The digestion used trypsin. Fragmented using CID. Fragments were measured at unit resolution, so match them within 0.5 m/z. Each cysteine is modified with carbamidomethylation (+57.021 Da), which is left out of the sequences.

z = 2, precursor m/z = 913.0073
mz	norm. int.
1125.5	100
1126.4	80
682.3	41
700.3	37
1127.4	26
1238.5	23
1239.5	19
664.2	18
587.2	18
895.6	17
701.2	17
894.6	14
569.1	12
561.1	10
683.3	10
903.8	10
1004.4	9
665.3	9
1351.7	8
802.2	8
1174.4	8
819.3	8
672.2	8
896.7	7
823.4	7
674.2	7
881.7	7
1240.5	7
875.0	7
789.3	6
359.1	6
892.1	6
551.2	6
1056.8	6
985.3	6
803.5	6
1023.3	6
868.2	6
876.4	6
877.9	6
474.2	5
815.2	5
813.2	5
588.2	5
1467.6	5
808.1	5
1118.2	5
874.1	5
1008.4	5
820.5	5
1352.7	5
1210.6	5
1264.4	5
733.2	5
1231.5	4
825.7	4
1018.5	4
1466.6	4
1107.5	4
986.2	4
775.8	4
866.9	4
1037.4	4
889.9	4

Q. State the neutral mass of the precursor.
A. 1824.000 Da, where the mass equals 2 times (m/z − 1.00728).

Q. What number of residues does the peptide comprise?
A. 17 residues.

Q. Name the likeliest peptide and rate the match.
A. ATTEALLPLLQLSDSPR
Conf.: 99%
Could also be: none in contention

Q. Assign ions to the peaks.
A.
ion	m/z
y3	359.1
y5	561.1
b6-18	569.1
b6	587.2
b6 M+1	588.2
y6	674.2
b7-18	682.3
b7-18 M+1	683.3
b7	700.3
b7 M+1	701.2
y7	802.2
p-18(2+)	903.8
y10-18	1107.5
y10	1125.5
y10 M+1	1126.4
y11	1238.5
y11 M+1	1239.5
y12 or b13	1351.7
b14	1466.6

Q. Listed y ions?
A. y3, y5, y6, y7, y10 and y11.

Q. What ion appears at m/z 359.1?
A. m/z: 359.1 | Ion: y3 | Description: the last 3 residues (SPR), charge 1+

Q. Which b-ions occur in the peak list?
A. b6, b7 and b14.

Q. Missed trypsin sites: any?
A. No missed sites.